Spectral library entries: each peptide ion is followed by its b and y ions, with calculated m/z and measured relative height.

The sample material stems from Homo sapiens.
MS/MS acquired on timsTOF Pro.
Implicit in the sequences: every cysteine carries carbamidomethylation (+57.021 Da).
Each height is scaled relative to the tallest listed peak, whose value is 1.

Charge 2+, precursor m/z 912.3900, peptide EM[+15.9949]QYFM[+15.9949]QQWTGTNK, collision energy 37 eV
- 261.1557 | 0.880 = y2
- 277.0853 | 0.667 = b2
- 362.2034 | 0.443 = y3
- 405.1439 | 0.443 = b3
- 419.2249 | 0.724 = y4
- 520.2726 | 0.594 = y5
- 568.2072 | 0.318 = b4
- 706.3519 | 1.000 = y6
- 715.2756 | 0.208 = b5
- 834.4105 | 0.104 = y7
- 962.4690 | 0.375 = y8
- 990.3696 | 0.333 = b7
- 1109.5044 | 0.115 = y9
- 1118.4281 | 0.125 = b8
- 1256.5729 | 0.234 = y10
- 1405.5552 | 0.224 = b10

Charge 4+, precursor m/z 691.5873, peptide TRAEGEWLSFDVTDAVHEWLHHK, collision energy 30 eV
- 322.6536 | 0.690 = b6++
- 415.6932 | 0.455 = b7++
- 421.2306 | 0.276 = y3
- 458.2358 | 0.549 = b4
- 472.2352 | 0.367 = b8++
- 493.7514 | 0.407 = y7++
- 515.2573 | 0.337 = b5
- 515.7513 | 0.347 = b9++
- 534.3147 | 0.202 = y4
- 578.8041 | 0.333 = y9++
- 636.3176 | 0.367 = y10++
- 644.2998 | 0.640 = b6
- 686.8415 | 0.407 = y11++
- 720.3940 | 0.236 = y5
- 736.3757 | 0.290 = y12++
- 793.8892 | 0.340 = y13++
- 830.3792 | 0.310 = b7
- 849.4366 | 0.081 = y6
- 867.4233 | 0.178 = y14++
- 910.9394 | 1.000 = y15++
- 943.4632 | 0.357 = b8
- 967.4814 | 0.215 = y16++
- 986.4955 | 0.172 = y7
- 1030.4952 | 0.168 = b9
- 1177.5636 | 0.131 = b10

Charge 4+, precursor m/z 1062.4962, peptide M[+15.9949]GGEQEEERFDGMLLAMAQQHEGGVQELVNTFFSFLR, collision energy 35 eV
- 435.2714 | 0.579 = y3
- 522.3035 | 1.000 = y4
- 669.3719 | 0.804 = y5
- 813.3322 | 0.539 = b14++
- 816.4403 | 0.549 = y6
- 869.8742 | 0.794 = b15++
- 905.3928 | 0.564 = b16++
- 917.4880 | 0.216 = y7
- 970.9130 | 0.564 = b17++
- 990.5023 | 0.382 = y17++
- 1006.4315 | 0.211 = b18++
- 1031.5309 | 0.422 = y8
- 1130.5994 | 0.524 = y9
- 1154.0795 | 0.093 = y20++
- 1372.7260 | 0.206 = y11

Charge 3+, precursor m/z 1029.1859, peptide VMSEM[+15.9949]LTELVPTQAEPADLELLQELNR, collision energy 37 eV
- 531.2885 | 0.538 = y4
- 659.3471 | 0.791 = y5
- 705.8830 | 0.848 = y12++
- 770.4043 | 1.000 = y13++
- 869.9521 | 0.684 = y15++
- 937.4005 | 0.342 = b8
- 969.0024 | 0.658 = y17++
- 1018.5366 | 0.057 = y18++
- 1050.4846 | 0.443 = b9
- 1075.0786 | 0.386 = y19++
- 1139.5999 | 0.614 = y20++
- 1149.5530 | 0.462 = b10